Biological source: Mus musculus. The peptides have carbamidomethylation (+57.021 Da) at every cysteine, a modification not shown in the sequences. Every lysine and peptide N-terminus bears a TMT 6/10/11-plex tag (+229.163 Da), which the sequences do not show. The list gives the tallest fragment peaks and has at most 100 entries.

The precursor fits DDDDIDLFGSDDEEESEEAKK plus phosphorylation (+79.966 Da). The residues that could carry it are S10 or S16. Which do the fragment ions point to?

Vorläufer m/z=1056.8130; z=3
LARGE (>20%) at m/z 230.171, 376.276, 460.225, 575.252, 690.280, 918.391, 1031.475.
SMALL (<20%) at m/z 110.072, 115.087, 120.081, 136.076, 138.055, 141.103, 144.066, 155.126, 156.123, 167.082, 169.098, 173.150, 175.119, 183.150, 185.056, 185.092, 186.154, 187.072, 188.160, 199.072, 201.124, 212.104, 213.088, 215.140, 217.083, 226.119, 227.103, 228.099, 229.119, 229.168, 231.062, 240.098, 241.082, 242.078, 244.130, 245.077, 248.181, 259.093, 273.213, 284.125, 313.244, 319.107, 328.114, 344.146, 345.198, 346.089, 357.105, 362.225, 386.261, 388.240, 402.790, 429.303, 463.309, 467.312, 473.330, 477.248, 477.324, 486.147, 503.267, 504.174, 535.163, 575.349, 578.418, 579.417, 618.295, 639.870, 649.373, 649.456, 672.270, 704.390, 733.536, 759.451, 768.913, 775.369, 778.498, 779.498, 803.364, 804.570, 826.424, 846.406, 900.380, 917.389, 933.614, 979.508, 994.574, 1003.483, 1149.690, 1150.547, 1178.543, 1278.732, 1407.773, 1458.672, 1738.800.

The position is S10, as in DDDDIDLFGS[Phospho]DDEEESEEAKK. With the modification on S10 there is a fit to y6++ at 575.349, y9++ at 768.913 and y6 at 1149.690; with it on S16 there is not.

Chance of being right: 0.99
Interpreted peaks:
- y1, 376.28
- y2, 733.54
- y3, 804.57
- y3++, 402.79
- y4, 933.61
- y4++, 467.31
- y6, 1149.69
- y6++, 575.35
- y7, 1278.73
- y7++, 639.87
- y8, 1407.77
- y8++, 704.39
- y9++, 768.91
- y10++, 826.42
- b1, 345.20
- b2, 460.23
- b3, 575.25
- b4, 690.28
- b5, 803.36
- b6, 918.39
- b7, 1031.48
- b8, 1178.54
- b4-H2O, 672.27
- b6-H2O, 900.38
- a5, 775.37
- a7, 1003.48
- a8, 1150.55
- ES-H2O internal, 199.07
- DI-CO internal, 201.12
- ES internal, 217.08
- DI internal, 229.12
- DD internal, 231.06
- EE-H2O internal, 241.08
- DE internal, 245.08
- EE internal, 259.09
- DDI internal, 344.15
- DDD internal, 346.09
- AK internal, 429.30
- immonium F, 120.08
- intact tag, 230.17